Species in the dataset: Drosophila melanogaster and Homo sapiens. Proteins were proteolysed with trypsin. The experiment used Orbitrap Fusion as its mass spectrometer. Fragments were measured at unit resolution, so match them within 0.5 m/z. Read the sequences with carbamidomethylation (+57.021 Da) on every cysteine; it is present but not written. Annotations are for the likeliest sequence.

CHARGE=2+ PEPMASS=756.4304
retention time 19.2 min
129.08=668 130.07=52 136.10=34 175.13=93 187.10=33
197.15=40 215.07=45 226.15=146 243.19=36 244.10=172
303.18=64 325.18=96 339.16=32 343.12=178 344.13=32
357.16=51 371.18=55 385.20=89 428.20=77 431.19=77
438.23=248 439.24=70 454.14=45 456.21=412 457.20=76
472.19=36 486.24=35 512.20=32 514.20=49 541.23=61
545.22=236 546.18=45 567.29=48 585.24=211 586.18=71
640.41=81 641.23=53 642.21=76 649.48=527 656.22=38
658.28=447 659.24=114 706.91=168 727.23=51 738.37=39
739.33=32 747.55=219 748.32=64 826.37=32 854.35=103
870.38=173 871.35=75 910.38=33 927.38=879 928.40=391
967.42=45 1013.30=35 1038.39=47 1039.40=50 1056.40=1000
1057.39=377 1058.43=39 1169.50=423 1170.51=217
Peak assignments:
175.13  y(1)
303.18  y(2)
431.19  y(3)
545.22  y(4)
658.28  y(5)
870.38  y(7)
927.38  y(8)
1056.40  y(9)
1169.50  y(10)
649.48  y(11)^2
706.91  y(12)^2
215.07  b(2)
343.12  b(3)
456.21  b(4)
585.24  b(5)
642.21  b(6)
854.35  b(8)
967.42  b(9)
910.38  y(8)-NH3
1038.39  y(9)-H2O
1039.40  y(9)-NH3
197.15  b(2)-H2O
325.18  b(3)-H2O
438.23  b(4)-H2O
567.29  b(5)-H2O
738.37  b(7)-NH3
187.10  a(2)
428.20  a(4)
640.41  y(5)-H2O or y(11)-H2O^2
747.55  precursor-H2O^2
457.20  b(4)+i
546.18  y(4)+i
586.18  b(5)+i
659.24  y(5)+i
871.35  y(7)+i
928.40  y(8)+i
1057.39  y(9)+i
1170.51  y(10)+i
Suggested sequence: VDKLEGLVLNQQR [0.99]
PTMs: none; Calculated monoisotopic mass: 1510.8467 Da; Matched intensity: 79%; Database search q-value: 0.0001; Taxon: Drosophila melanogaster; Observed mass: 1510.846 Da; Residues the ladder does not order: L7-V8